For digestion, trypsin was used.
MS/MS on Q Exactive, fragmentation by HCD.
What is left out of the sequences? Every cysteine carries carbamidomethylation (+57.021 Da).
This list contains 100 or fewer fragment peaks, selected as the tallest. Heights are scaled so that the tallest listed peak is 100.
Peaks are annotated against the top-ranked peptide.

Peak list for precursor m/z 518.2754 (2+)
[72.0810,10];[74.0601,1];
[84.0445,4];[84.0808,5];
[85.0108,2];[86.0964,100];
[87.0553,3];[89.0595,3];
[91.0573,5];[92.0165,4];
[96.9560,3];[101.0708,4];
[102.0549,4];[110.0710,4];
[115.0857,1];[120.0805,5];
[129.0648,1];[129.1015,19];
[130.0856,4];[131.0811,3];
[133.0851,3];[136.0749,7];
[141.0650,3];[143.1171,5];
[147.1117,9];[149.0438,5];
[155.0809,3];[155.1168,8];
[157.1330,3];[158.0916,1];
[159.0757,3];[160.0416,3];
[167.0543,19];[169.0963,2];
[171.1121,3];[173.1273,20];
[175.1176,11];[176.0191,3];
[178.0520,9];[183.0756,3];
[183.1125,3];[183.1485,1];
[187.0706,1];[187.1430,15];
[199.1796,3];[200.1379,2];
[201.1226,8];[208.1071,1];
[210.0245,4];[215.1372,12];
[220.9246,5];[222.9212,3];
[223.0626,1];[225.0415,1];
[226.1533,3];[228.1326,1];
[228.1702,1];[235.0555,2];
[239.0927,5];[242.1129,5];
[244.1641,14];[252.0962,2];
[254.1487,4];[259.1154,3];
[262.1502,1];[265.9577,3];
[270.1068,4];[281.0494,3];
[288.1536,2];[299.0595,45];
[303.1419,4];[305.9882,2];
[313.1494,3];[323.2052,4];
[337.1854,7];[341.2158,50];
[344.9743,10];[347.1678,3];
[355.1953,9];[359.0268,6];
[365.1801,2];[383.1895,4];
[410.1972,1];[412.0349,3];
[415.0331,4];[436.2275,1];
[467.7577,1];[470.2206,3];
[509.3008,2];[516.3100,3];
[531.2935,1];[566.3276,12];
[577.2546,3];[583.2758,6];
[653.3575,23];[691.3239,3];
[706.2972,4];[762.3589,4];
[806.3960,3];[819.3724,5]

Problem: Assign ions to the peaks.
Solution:
147.1117	y1 +K
244.1641	y2 +P
341.2158	y3 +P
509.3008	y5 +PA
566.3276	y6 +G
653.3575	y7 +S
183.0756	b2 +(pyro)-QA
270.1068	b3 +S
383.1895	b4 +I
470.2206	b5 +S
129.1015	y1-18
130.0856	y1-17
226.1533	y2-18
323.2052	y3-18
252.0962	b3-18
365.1801	b4-18
84.0445	a1
155.0809	a2
242.1129	a3
355.1953	a4
288.1536	int. SIS
313.1494	int. SGPA
84.0808	imm. K-17
86.0964	imm. L/I
101.0708	imm. Q

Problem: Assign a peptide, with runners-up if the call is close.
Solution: (pyro)-QASISGPAPPK, confident

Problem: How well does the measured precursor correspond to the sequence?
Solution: theoretical_mz=518.2771; error=-3.3 ppm.

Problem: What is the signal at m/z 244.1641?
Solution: You are looking at y2 at m/z 244.1641, which corresponds to the last 2 residues (PK), charge 1+.